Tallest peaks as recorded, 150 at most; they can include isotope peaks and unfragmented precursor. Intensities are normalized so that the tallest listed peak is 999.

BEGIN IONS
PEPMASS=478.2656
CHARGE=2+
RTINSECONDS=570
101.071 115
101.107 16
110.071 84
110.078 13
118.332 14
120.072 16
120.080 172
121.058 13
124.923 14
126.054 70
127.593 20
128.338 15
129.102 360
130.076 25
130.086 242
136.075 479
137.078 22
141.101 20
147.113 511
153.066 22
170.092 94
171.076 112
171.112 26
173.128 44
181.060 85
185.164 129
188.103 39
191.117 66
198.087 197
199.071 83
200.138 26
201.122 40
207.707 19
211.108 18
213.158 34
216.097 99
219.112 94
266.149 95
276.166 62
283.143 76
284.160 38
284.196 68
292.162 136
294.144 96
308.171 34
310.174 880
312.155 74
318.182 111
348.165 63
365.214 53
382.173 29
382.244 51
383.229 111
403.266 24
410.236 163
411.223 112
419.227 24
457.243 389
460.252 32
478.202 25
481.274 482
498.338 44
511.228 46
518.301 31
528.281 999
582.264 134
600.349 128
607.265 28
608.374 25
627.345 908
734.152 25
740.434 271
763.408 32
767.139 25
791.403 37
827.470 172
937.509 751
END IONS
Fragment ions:
* 101.071 = a1
* 101.107 = Imm-K
* 120.080 = Imm-F
* 129.102 = y1-H2O
* 130.086 = y1-NH3
* 136.075 = Imm-Y
* 137.078 = Imm-Y isotope
* 147.113 = y1
* 171.112 = internal VA
* 173.128 = internal SL-CO
* 185.164 = internal LV-CO
* 188.103 = a2
* 191.117 = internal AF-CO
* 198.087 = b2-H2O
* 199.071 = b2-NH3
* 201.122 = internal SL
* 213.158 = internal LV
* 216.097 = b2
* 219.112 = internal AF
* 284.196 = internal LVA
* 310.174 = y2
* 312.155 = b3-NH3
* 318.182 = internal VAF
* 382.173 = internal AFY
* 410.236 = b4-H2O
* 411.223 = b4-NH3
* 457.243 = y3
* 481.274 = b5-H2O
* 528.281 = y4
* 627.345 = y5
* 740.434 = y6
* 791.403 = b7-H2O
* 827.470 = y7
Putative IDs:
- QSLVAFYK: 99%
Calculated monoisotopic mass: 954.5175 Da | Precursor mass error: -0.9 ppm | Intensity explained: 72% | Bond coverage: 7 of 7 | Neutral mass: 954.517 Da | Stretches of unproven order: none

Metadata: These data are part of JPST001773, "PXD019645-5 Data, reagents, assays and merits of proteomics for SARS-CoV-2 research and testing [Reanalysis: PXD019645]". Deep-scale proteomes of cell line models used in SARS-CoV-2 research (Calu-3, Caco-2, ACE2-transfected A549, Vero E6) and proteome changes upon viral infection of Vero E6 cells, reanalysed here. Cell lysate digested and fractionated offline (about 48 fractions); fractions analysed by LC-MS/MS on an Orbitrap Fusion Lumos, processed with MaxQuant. Proteolytic enzyme: trypsin. The instrument used was Orbitrap Fusion Lumos.